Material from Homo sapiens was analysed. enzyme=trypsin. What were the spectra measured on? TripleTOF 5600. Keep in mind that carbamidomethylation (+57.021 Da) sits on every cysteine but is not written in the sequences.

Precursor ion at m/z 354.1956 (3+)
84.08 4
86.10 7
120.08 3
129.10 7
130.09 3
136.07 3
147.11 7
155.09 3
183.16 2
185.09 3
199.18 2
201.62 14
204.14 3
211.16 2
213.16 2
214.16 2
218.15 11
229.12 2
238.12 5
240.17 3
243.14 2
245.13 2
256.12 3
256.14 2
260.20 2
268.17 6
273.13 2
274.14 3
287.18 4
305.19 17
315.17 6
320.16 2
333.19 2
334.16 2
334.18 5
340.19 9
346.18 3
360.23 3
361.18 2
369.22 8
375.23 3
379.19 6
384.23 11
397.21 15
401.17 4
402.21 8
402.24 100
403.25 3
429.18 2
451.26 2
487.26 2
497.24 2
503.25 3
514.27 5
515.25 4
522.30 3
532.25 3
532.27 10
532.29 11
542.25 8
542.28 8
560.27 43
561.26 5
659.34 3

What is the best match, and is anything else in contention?
GPLEYVPSAK
ID confidence: firm
Competing matches: -

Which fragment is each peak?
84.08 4 ?
86.10 7 imm(L/I)
120.08 3 ?
129.10 7 y1-H2O
130.09 3 ?
136.07 3 imm(Y)
147.11 7 y1
155.09 3 ?
183.16 2 ?
185.09 3 ?
199.18 2 ?
201.62 14 y4(2+)
204.14 3 ?
211.16 2 ?
213.16 2 ?
214.16 2 ?
218.15 11 y2
229.12 2 ?
238.12 5 ?
240.17 3 a3
243.14 2 int. LE
245.13 2 ?
256.12 3 ?
256.14 2 ?
260.20 2 ?
268.17 6 b3
273.13 2 ?
274.14 3 ?
287.18 4 ?
305.19 17 y3
315.17 6 ?
320.16 2 ?
333.19 2 ?
334.16 2 ?
334.18 5 ?
340.19 9 int. PLE
346.18 3 ?
360.23 3 ?
361.18 2 ?
369.22 8 a4
375.23 3 ?
379.19 6 b4-H2O
384.23 11 y4-H2O
397.21 15 b4
401.17 4 ?
402.21 8 ?
402.24 100 y4
403.25 3 ?
429.18 2 ?
451.26 2 ?
487.26 2 ?
497.24 2 ?
503.25 3 int. PLEY
514.27 5 ?
515.25 4 ?
522.30 3 ?
532.25 3 ?
532.27 10 ?
532.29 11 ?
542.25 8 b5-H2O
542.28 8 ?
560.27 43 b5
561.26 5 ?
659.34 3 b6

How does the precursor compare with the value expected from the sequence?
A theoretical m/z of 354.1940 puts the error at +4.6 ppm.